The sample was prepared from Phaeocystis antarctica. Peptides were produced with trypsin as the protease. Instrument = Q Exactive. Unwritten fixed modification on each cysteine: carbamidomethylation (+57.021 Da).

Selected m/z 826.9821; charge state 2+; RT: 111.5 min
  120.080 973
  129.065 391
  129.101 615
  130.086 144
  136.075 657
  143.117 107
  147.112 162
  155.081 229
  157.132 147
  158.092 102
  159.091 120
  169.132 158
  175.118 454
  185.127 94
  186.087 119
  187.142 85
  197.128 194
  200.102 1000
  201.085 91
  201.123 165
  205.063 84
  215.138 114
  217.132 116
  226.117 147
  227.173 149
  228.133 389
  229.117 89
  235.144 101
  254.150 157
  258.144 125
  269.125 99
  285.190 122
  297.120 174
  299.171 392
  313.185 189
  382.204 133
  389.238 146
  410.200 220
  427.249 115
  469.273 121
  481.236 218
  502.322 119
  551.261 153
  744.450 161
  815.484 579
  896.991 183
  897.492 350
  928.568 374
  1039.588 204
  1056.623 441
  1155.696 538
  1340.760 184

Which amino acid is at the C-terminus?
Lysine, i.e. K.

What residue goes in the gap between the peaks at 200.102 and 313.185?
The residue matching the gap of 113.083 is leucine or isoleucine (L/I), residue mass 113.084.

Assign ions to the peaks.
[(129.065, "b2"), (129.101, "y1-H2O"), (130.086, "y1-NH3"), (147.112, "y1"), (157.132, "internal AL-CO"), (158.092, "internal NA-CO"), (185.127, "internal AL"), (186.087, "internal NA"), (200.102, "b3"), (201.085, "internal AE"), (227.173, "internal LL"), (228.133, "internal LN"), (258.144, "y2-H2O"), (285.190, "a4"), (299.171, "internal ALN"), (313.185, "b4"), (389.238, "y3"), (410.200, "b5-NH3"), (481.236, "b6-NH3"), (502.322, "y4"), (744.450, "y6"), (815.484, "y7"), (928.568, "y8"), (1039.588, "y9-NH3"), (1056.623, "y9"), (1155.696, "y10"), (1340.760, "y12")]

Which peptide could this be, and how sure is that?
1. GAALNAVQIAELLLEK | very strong

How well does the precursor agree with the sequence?
The computed m/z is 826.9827; the error is therefore -0.7 ppm.

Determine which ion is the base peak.
mz=200.102; ion=b3; description=the first 3 residues (GAA), charge 1+